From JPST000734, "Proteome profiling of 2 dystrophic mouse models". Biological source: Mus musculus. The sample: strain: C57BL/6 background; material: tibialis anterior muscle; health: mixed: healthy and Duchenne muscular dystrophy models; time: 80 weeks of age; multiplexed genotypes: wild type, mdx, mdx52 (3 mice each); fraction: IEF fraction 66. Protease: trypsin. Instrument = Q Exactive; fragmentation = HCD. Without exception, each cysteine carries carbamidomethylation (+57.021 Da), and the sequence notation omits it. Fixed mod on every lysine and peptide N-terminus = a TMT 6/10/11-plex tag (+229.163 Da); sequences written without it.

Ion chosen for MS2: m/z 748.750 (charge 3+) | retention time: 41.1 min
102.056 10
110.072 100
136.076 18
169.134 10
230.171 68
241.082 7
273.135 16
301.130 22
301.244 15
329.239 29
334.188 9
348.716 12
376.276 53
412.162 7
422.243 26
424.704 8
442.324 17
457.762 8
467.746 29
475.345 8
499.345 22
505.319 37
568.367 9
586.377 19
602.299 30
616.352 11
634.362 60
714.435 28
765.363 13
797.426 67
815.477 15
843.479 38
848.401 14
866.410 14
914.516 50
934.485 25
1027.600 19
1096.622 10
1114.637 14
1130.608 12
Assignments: 376.276 [y1]; 505.319 [y2]; 634.362 [y3]; 797.426 [y4]; 934.485 [y5]; 467.746 [y5++]; 1130.608 [y7]; 329.239 [b1]; 442.324 [b2]; 499.345 [b3]; 586.377 [b4]; 714.435 [b5]; 843.479 [b6]; 914.516 [b7]; 1027.600 [b8]; 1114.637 [b9]; 616.352 [y3-H2O]; 568.367 [b4-H2O]; 1096.622 [b9-H2O]; 301.244 [a1]; 273.135 [int. HY-CO]; 301.130 [int. HY]; 334.188 [int. PVH]; 102.056 [imm E]; 110.072 [imm H]; 136.076 [imm Y]; 230.171 [cleaved tag]
Match: VLGSQEALSPVHYEEK
P(correct): 99%
Not ruled out: none
Theoretical neutral mass: 2243.2203 Da | Bond coverage: 14 of 15 | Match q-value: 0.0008 | Protein match: Amine oxidase [flavin-containing] A (Maoa, Q64133) | Protein positions: 380-395 | Organism: Mus musculus | Measured neutral mass: 2243.228 Da